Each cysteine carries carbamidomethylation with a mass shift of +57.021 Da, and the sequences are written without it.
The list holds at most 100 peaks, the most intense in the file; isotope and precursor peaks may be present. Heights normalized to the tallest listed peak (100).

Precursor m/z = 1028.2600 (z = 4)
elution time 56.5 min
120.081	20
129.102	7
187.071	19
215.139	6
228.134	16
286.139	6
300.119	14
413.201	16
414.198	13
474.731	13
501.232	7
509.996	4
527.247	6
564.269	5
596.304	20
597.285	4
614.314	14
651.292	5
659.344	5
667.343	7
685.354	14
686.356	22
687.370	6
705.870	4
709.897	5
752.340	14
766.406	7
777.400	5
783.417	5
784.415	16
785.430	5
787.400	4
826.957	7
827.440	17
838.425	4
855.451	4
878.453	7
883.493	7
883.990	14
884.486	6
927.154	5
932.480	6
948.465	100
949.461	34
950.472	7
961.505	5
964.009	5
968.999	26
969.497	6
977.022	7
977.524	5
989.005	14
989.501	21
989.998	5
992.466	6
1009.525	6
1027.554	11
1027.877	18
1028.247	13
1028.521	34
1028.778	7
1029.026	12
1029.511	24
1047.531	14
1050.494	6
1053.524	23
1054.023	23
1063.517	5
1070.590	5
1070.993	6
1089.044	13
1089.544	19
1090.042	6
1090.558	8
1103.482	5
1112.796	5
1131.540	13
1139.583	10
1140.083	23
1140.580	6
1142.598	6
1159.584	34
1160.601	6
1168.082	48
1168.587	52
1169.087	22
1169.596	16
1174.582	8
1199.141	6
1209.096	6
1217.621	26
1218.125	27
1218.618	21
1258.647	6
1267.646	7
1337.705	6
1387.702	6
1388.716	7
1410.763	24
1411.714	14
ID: ADVQSIAVADQEDSFVVGTAEGTVFHFQLVPVTSNSSEK at M+1 (confidence 90%)
PTMs: none
Intensity explained: 63%
Backbone bonds with an ion: 19 of 38
Source protein: U3 small nucleolar RNA-associated protein 4 homolog (UTP4, Q969X6)
Residues: 237-275
Observed mass: 4109.011 Da (M+1 peak)
Peak identities:
* 120.081 = F immonium
* 129.102 = y1-H2O
* 187.071 = b2
* 228.134 = internal VQ
* 286.139 = b3
* 414.198 = b4
* 474.731 = y9++
* 501.232 = b5
* 564.269 = y5
* 596.304 = b6-H2O
* 597.285 = b6-NH3
* 614.314 = b6
* 651.292 = y6
* 667.343 = b7-H2O
* 685.354 = b7
* 686.356 = b7 isotope
* 752.340 = y7
* 766.406 = b8-H2O
* 784.415 = b8
* 838.425 = b9-NH3
* 855.451 = b9
* 948.465 = y9
* 949.461 = y9 isotope
* 950.472 = y9 2nd isotope
* 989.005 = y18++
* 989.501 = y18++ isotope
* 989.998 = y18++ 2nd isotope
* 1047.531 = y10
* 1053.524 = y19++
* 1054.023 = y19++ isotope
* 1089.044 = y20++
* 1089.544 = y20++ isotope
* 1090.042 = y20++ 2nd isotope
* 1139.583 = y21++
* 1140.083 = y21++ isotope
* 1140.580 = y21++ 2nd isotope
* 1142.598 = y11-H2O
* 1159.584 = y22-NH3++
* 1168.082 = y22++
* 1168.587 = y22++ isotope
* 1169.087 = y22++ 2nd isotope
* 1169.596 = y22++ 3rd isotope
* 1209.096 = y23-NH3++
* 1217.621 = y23++
* 1218.125 = y23++ isotope
* 1218.618 = y23++ 2nd isotope
* 1258.647 = y24-NH3++

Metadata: The biological source of the sample is Homo sapiens. Note that fragmentation was by HCD.